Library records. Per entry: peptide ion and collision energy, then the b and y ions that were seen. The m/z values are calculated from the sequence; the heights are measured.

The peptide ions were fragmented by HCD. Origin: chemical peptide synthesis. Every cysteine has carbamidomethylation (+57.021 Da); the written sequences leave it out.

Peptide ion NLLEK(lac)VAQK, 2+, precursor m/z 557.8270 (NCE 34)
147.113;21 = y1
228.134;44 = b2
275.171;9 = y2
341.218;21 = b3
346.208;33 = y3
444.263;5 = y7 2+
445.277;21 = y4
645.393;31 = y5
670.377;2 = b5
774.436;64 = y6
887.520;100 = y7
1000.604;6 = y8

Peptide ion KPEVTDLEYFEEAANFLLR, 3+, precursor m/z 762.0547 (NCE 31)
175.119;42 = y1
226.155;5 = b2
288.203;34 = y2
355.198;5 = b3
401.287;24 = y3
454.266;6 = b4
456.737;5 = b8 2+
538.269;6 = b9 2+
548.355;26 = y4
555.314;6 = b5
611.803;5 = b10 2+
662.398;60 = y5
670.341;21 = b6
676.324;5 = b11 2+
733.436;98 = y6
740.846;3 = b12 2+
783.425;24 = b7
804.473;81 = y7
912.467;100 = b8
933.515;74 = y8
942.439;3 = b16 2+
1062.558;71 = y9
1075.531;79 = b9
1209.626;21 = y10
1222.599;21 = b10
1351.642;6 = b11
1372.690;5 = y11

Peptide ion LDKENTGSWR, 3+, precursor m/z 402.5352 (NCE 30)
175.119;33 = y1
224.619;5 = y3 2+
229.118;6 = b2
351.177;2 = b6 2+
361.198;28 = y2
448.230;53 = y3
486.256;3 = b4
489.244;31 = y8 2+
505.252;100 = y4
516.243;2 = b9 2+
546.757;50 = y9 2+
600.299;6 = b5
606.299;31 = y5
701.346;2 = b6
720.342;50 = y6
849.385;73 = y7